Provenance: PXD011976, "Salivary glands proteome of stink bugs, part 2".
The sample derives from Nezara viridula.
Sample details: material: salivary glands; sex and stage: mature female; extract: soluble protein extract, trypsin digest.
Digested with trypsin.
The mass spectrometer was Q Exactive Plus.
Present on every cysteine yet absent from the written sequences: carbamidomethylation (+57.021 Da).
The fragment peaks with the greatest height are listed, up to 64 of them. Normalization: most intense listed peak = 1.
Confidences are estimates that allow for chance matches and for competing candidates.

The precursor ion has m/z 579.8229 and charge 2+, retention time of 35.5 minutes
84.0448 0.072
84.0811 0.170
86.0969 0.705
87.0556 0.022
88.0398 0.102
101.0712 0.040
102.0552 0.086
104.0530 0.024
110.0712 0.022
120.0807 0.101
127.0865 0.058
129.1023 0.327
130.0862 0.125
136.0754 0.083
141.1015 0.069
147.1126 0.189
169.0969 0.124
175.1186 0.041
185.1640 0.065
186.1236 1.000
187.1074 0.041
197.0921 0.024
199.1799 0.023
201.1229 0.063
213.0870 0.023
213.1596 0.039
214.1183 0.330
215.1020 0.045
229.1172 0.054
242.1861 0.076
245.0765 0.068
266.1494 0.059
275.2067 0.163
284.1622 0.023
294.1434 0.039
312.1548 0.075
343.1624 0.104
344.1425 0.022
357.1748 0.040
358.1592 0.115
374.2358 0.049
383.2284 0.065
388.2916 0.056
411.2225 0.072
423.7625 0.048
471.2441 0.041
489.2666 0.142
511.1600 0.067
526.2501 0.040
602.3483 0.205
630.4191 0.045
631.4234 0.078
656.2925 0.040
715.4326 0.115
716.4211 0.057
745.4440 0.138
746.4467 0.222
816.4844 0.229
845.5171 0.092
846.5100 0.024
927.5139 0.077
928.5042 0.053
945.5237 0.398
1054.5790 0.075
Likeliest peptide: NVETILDQVK, 99%
Calculated mass: 1157.6292 Da | Error: +1.8 ppm | Explained intensity: 65% | Backbone bonds with an ion: 7 of 9 | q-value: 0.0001 | Protein: Protein bicaudal D (NEZAVI_LOCUS3590, A0A9P0E725) | Location: 531-540 | Organism: Nezara viridula | Neutral mass: 1157.631 Da
Peak labels:
y1	147.1126
y3	374.2358
y4	489.2666
y5	602.3483
y6	715.4326
y7	816.4844
y8	945.5237
b2	214.1183
b3	343.1624
y1-H2O	129.1023
y1-NH3	130.0862
y8-H2O	927.5139
y8-NH3	928.5042
b2-NH3	197.0921
a1	87.0556
a2	186.1236
VE-CO internal	201.1229
VE internal	229.1172
LDQ internal	357.1748
imm. E-H2O	84.0448
imm. K-NH3	84.0811
imm. L/I	86.0969
imm. D	88.0398
imm. Q	101.0712
imm. E	102.0552